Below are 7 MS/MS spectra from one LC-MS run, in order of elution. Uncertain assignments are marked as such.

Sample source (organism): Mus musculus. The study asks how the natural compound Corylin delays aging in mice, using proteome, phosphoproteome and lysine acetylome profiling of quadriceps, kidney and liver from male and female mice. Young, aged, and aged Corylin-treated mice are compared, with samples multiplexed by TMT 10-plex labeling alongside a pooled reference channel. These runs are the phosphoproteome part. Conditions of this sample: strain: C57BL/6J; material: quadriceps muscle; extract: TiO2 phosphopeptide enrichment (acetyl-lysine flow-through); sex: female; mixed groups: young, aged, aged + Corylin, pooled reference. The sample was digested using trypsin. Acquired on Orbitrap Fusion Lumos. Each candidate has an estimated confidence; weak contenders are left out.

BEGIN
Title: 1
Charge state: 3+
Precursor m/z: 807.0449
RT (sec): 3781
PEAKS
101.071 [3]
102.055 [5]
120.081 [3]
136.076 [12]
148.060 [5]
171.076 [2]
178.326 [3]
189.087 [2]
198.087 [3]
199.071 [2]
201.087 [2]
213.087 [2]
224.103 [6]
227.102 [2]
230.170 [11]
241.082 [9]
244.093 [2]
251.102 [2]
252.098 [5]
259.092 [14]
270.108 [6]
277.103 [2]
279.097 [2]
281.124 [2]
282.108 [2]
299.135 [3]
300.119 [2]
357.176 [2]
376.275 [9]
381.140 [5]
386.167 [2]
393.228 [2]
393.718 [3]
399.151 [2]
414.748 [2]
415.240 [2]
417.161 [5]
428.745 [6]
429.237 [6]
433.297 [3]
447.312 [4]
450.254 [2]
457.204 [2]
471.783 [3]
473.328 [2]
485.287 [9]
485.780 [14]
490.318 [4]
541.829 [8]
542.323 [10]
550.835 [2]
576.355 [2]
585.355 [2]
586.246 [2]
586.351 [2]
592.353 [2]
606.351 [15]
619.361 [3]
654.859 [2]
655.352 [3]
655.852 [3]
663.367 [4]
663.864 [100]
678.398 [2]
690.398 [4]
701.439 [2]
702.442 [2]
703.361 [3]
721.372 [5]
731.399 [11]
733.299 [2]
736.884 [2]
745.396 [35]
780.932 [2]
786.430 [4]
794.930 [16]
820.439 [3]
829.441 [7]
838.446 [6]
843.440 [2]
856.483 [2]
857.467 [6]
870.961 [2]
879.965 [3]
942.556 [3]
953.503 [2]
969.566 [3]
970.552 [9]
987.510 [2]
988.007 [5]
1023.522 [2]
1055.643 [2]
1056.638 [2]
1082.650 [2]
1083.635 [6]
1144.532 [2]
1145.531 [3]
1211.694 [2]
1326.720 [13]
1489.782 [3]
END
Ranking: {"[TMT6plex]-RAEAQ[Deamidated]ALLQDYVS[Phospho]TQSAEE": "highly likely"}
Labelled peaks: 101.071 = imm Q; 102.055 = imm E; 136.076 = imm Y; 148.060 = y1; 201.087 = int. AE; 230.170 = cleaved tag; 244.093 = int. QD; 251.102 = int. DY-CO; 259.092 = y2-H2O; 277.103 = y2; 279.097 = int. DY; 357.176 = int. LQD; 393.718 = b5++; 417.161 = y4-H2O; 429.237 = b6++; 485.780 = b7++; 542.323 = b8++; 586.351 = b3; 606.351 = b9++; 654.859 = b10-H2O++; 655.352 = b10-NH3++; 655.852 = b10-NH3++ 13C; 663.864 = b10++; 733.299 = y7-H3PO4; 736.884 = b11-NH3++; 745.396 = b11++; 786.430 = b5; 794.930 = b12++; 829.441 = b13-H3PO4++; 857.467 = b6; 879.965 = b14-H3PO4++; 942.556 = a7; 970.552 = b7; 987.510 = b16-H3PO4++; 988.007 = b16-H3PO4++ 13C; 1055.643 = a8; 1056.638 = a8 13C; 1083.635 = b8; 1211.694 = b9; 1326.720 = b10; 1489.782 = b11

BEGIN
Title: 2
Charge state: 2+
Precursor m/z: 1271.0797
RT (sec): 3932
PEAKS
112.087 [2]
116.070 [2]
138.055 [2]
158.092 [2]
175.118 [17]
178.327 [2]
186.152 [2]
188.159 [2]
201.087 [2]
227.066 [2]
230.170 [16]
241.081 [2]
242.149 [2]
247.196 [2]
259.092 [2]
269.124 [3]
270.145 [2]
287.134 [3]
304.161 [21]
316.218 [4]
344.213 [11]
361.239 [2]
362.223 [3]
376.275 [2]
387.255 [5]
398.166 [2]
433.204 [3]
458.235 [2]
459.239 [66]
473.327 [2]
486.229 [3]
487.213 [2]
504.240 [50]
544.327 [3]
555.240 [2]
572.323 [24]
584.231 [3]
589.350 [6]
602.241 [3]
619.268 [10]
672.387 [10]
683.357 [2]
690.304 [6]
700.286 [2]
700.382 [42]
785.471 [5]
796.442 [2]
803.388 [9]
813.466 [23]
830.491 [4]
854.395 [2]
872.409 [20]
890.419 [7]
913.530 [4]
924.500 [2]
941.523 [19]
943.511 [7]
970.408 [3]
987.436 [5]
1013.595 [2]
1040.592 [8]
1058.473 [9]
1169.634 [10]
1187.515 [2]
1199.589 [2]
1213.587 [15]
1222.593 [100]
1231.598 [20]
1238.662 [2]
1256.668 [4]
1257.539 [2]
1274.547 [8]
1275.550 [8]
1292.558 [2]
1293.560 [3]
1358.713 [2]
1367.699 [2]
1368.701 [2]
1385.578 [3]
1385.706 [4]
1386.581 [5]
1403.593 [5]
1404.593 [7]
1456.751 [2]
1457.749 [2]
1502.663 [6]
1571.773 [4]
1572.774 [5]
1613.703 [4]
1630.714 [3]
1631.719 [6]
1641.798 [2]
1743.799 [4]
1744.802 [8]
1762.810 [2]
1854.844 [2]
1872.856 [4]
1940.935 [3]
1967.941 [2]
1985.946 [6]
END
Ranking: {"[TMT6plex]-NDLQLQVQ[Deamidated]S[Phospho]EADSLADAEER": "highly likely"}
Labelled peaks: 112.087 = imm R-NH3; 158.092 = y1-NH3; 175.118 = y1; 201.087 = int. EA; 230.170 = cleaved tag; 241.081 = int. EE-H2O; 242.149 = int. LQ; 259.092 = int. EE; 287.134 = y2-NH3; 304.161 = y2; 316.218 = a1; 344.213 = b1; 433.204 = y3; 459.239 = b2; 486.229 = y4-H2O; 487.213 = y4-NH3; 504.240 = y4; 544.327 = a3; 572.323 = b3; 602.241 = y5-NH3; 619.268 = y5; 672.387 = a4; 683.357 = b4-NH3; 690.304 = y6; 700.382 = b4; 785.471 = a5; 796.442 = b5-NH3; 803.388 = y7; 813.466 = b5; 872.409 = y8-H2O; 890.419 = y8; 913.530 = a6; 924.500 = b6-NH3; 941.523 = b6; 987.436 = y9-H2O; 1040.592 = b7; 1058.473 = y10-H2O; 1169.634 = b8; 1187.515 = y11-H2O; 1238.662 = b9-H3PO4; 1274.547 = y12-H3PO4; 1275.550 = y12-H3PO4 13C; 1367.699 = b10-H3PO4; 1368.701 = b10-H3PO4 13C; 1403.593 = y13-H3PO4; 1404.593 = y13-H3PO4 13C; 1502.663 = y14-H3PO4; 1630.714 = y15-H3PO4; 1743.799 = y16-H3PO4; 1744.802 = y16-H3PO4 13C

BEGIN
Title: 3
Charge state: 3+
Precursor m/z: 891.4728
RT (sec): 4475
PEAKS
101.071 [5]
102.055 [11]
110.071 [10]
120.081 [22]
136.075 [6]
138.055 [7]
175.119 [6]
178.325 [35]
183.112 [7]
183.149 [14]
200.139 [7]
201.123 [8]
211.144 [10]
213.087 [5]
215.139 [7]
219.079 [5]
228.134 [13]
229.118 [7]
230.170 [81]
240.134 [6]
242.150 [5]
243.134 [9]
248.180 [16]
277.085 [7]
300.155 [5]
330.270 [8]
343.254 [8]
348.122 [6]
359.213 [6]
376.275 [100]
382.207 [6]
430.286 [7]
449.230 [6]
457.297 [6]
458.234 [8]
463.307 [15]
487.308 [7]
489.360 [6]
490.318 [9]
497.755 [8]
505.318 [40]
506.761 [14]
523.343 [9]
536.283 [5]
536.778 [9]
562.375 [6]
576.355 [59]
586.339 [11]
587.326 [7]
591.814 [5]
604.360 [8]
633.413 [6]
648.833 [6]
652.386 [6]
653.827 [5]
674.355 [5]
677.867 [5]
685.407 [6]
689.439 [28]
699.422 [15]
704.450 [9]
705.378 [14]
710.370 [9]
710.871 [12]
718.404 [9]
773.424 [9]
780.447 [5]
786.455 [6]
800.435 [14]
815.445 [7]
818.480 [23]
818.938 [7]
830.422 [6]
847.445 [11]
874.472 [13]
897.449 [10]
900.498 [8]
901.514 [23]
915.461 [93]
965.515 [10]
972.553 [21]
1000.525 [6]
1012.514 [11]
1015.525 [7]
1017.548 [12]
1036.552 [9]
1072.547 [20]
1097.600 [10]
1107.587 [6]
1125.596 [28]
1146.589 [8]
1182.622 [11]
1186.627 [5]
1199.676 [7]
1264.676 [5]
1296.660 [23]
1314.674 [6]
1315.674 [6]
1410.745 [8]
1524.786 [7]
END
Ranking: {"[TMT6plex]-LNK[Succinyl]DDPIGNINLAM[Oxidation]EIAEK[TMT6plex]": "highly likely"}
Labelled peaks: 102.055 = imm E; 183.149 = int. PI-CO; 200.139 = int. NI-CO; 211.144 = int. PI; 213.087 = int. DP; 215.139 = int. EI-CO; 219.079 = int. AM[Oxidation]; 228.134 = int. NI; 230.170 = cleaved tag; 243.134 = int. EI; 277.085 = int. M[Oxidation]E; 343.254 = b1; 348.122 = int. AM[Oxidation]E; 376.275 = y1; 382.207 = int. PIGN; 449.230 = b5-H2O++; 457.297 = b2; 458.234 = b5++; 487.308 = y2-H2O; 497.755 = b6-H2O++; 505.318 = y2; 506.761 = b6++; 576.355 = y3; 591.814 = b8++; 648.833 = b9++; 685.407 = b3; 689.439 = y4; 705.378 = b10++; 800.435 = b4; 818.480 = y5; 818.938 = b12++; 897.449 = b5-H2O; 901.514 = y6-CH4SO; 915.461 = b5; 965.515 = y6; 972.553 = y7-CH4SO; 1012.514 = b6; 1036.552 = y7; 1097.600 = a7; 1107.587 = b7-H2O; 1125.596 = b7; 1182.622 = b8; 1199.676 = y9-CH4SO; 1296.660 = b9

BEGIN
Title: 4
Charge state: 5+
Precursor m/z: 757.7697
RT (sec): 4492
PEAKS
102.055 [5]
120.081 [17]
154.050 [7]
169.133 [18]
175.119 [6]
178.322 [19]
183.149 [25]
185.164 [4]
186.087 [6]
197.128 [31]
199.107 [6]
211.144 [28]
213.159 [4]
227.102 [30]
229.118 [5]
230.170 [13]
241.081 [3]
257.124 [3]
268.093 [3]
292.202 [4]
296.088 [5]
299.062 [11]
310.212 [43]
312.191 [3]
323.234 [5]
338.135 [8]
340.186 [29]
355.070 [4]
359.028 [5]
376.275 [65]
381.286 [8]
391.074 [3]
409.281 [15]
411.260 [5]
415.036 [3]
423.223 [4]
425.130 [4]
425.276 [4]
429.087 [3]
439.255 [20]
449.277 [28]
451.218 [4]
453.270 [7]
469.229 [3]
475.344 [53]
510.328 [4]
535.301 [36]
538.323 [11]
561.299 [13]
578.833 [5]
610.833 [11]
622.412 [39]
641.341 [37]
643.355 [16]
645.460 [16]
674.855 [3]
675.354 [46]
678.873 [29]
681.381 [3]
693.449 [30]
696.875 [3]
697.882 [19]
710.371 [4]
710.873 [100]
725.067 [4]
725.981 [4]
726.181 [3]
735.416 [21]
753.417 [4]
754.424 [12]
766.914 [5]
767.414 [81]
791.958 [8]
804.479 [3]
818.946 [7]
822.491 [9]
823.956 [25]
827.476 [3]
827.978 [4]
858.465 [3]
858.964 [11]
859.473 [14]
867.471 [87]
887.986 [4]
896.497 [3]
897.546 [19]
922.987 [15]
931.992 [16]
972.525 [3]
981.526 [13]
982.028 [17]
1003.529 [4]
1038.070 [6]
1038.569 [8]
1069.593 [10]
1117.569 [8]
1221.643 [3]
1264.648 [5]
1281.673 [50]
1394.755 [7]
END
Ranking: {"[TMT6plex]-Y[Phospho]AS[Phospho]IC[Methylthio]QQN[Deamidated]GIVPIVEPEILPDGDHDLK[TMT6plex]R": "about even", "[TMT6plex]-Y[Phospho]AS[Phospho]IC[Methylthio]QQNGIVPIVEPEILPDGDHDLK[TMT6plex]R as its M+1 isotope": "less likely"}
Labelled peaks (first sequence): 102.055 = imm E; 175.119 = y1; 230.170 = cleaved tag; 310.212 = int. IVP; 323.234 = y3++; 340.186 = int. PEI; 409.281 = int. VPIV; 439.255 = int. PIVE; 449.277 = y5++; 453.270 = int. PEIL; 469.229 = int. EPEI; 535.301 = y7++; 641.341 = y9++; 645.460 = y3; 697.882 = y10++; 754.424 = y11++; 818.946 = y12++; 858.465 = y13-H2O++; 858.964 = y13-NH3++; 859.473 = y13-NH3++ 13C; 867.471 = y13++; 897.546 = y5; 922.987 = y14-H2O++; 931.992 = y14++; 972.525 = y15-H2O++; 981.526 = y15++; 982.028 = y15++ 13C; 1038.070 = y16++; 1038.569 = y16++ 13C; 1069.593 = y7; 1264.648 = y9-NH3; 1281.673 = y9; 1394.755 = y10

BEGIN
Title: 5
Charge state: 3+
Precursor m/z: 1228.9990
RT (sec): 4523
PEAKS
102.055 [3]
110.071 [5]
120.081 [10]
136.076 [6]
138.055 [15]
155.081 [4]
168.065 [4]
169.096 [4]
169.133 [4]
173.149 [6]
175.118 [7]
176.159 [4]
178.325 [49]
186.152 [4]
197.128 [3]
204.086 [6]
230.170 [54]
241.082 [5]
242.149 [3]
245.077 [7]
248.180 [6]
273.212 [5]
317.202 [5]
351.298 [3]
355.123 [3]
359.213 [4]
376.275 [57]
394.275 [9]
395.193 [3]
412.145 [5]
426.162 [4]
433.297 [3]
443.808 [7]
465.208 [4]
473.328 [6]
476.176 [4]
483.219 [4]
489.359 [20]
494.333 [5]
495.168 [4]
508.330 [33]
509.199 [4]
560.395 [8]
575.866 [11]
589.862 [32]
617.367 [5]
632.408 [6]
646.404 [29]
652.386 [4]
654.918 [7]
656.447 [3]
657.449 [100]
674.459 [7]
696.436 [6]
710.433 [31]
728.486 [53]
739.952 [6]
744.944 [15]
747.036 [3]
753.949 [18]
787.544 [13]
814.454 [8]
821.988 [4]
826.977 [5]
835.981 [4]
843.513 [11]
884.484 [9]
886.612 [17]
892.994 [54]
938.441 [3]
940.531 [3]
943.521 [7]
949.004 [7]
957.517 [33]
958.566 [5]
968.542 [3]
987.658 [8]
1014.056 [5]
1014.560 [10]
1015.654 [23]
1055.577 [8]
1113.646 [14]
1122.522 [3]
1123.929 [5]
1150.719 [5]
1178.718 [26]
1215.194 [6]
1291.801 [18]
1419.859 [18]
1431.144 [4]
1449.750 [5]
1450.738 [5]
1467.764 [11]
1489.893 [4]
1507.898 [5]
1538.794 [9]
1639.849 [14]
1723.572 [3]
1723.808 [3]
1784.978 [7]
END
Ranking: {"[TMT6plex]-SK[TMT6plex]IVEFLQSFDEITAMTGDGVNDAPALK[TMT6plex] as its M+1 isotope": "highly likely"}
Labelled peaks: 102.055 = imm E; 120.081 = imm F; 230.170 = cleaved tag; 317.202 = b1; 376.275 = y1; 394.275 = b3++; 443.808 = b4++; 489.359 = y2; 508.330 = b5++; 560.395 = y3; 656.447 = b2-H2O; 657.449 = y4; 674.459 = b2; 728.486 = y5; 787.544 = b3; 843.513 = y6; 886.612 = b4; 940.531 = y7-NH3; 987.658 = a5; 1015.654 = b5; 1113.646 = y9

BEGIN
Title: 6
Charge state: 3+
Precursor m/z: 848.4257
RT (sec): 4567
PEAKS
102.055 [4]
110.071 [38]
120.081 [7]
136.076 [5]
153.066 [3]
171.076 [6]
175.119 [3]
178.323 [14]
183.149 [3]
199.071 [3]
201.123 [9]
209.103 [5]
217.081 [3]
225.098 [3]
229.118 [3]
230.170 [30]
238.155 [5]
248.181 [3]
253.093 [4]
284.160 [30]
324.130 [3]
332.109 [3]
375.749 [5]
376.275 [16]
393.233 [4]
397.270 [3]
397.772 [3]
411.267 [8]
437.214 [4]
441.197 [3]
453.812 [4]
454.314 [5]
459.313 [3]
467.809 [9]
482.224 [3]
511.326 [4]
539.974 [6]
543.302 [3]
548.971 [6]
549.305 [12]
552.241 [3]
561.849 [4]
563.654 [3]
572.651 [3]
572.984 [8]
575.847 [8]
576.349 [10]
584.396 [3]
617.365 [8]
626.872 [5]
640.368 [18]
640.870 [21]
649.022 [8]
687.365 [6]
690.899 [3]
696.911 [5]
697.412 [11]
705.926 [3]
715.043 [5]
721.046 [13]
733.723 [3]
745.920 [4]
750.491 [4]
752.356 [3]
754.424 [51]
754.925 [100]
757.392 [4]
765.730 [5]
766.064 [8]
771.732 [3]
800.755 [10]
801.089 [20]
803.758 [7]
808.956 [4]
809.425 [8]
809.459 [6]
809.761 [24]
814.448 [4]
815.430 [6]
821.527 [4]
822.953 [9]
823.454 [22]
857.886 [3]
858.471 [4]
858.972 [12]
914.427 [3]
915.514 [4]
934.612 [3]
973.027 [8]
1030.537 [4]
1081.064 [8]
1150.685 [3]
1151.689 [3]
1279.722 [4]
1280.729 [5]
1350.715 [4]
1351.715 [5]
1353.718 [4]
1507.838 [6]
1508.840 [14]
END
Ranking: {"[TMT6plex]-YK[TMT6plex]AISEELDHALNDM[Oxidation]TSM as its M+1 isotope": "more likely than not", "[TMT6plex]-YK[TMT6plex]AISEELDHALNDMTSM[Oxidation] as its M+1 isotope": "less likely"}
Labelled peaks (first sequence): 102.055 = imm E; 110.071 = imm H; 136.076 = imm Y; 230.170 = cleaved tag; 324.130 = int. DHA; 375.749 = b2++; 393.233 = b1; 411.267 = b3++; 437.214 = int. LDHA; 467.809 = b4++; 511.326 = b5++; 575.847 = b6++; 576.349 = b6++ 13C; 640.368 = b7++; 640.870 = b7++ 13C; 696.911 = b8++; 697.412 = b8++ 13C; 750.491 = b2; 754.424 = b9++; 754.925 = b9++ 13C; 821.527 = b3; 822.953 = b10++; 823.454 = b10++ 13C; 858.471 = b11++; 858.972 = b11++ 13C; 934.612 = b4; 1150.685 = b6; 1151.689 = b6 13C; 1279.722 = b7; 1280.729 = b7 13C; 1507.838 = b9; 1508.840 = b9 13C

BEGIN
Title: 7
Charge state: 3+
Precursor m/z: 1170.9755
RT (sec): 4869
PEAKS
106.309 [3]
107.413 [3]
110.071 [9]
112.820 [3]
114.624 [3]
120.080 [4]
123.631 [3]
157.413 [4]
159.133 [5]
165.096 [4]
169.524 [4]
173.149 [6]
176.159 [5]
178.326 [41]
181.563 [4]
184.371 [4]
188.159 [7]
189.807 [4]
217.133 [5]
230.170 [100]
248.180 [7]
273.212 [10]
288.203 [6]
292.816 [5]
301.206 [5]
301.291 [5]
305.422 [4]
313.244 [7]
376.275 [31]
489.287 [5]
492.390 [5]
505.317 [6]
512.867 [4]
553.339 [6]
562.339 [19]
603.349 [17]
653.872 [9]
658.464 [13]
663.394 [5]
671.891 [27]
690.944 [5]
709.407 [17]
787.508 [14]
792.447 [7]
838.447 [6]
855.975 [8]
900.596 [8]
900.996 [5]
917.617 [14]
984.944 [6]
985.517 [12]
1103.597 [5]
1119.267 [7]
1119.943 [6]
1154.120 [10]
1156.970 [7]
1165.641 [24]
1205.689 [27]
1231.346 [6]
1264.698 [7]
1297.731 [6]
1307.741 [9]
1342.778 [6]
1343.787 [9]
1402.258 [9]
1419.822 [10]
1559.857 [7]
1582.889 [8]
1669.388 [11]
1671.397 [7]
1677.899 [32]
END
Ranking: {"[TMT6plex]-AK[TMT6plex]ELW[Trp->Kynurenin]DTLYQLETDK[TMT6plex]FEFGEK[TMT6plex]": "highly likely"}
Labelled peaks: 120.080 = imm F; 230.170 = cleaved tag; 273.212 = a1; 301.206 = b1; 376.275 = y1; 505.317 = y2; 562.339 = y3; 603.349 = b6++; 653.872 = b7++; 658.464 = b2; 671.891 = y7++; 709.407 = y4; 787.508 = b3; 838.447 = y5; 855.975 = b10++; 900.596 = b4; 900.996 = y11++; 985.517 = y6; 1205.689 = b6; 1342.778 = y7; 1343.787 = y7 13C; 1419.822 = b8; 1582.889 = b9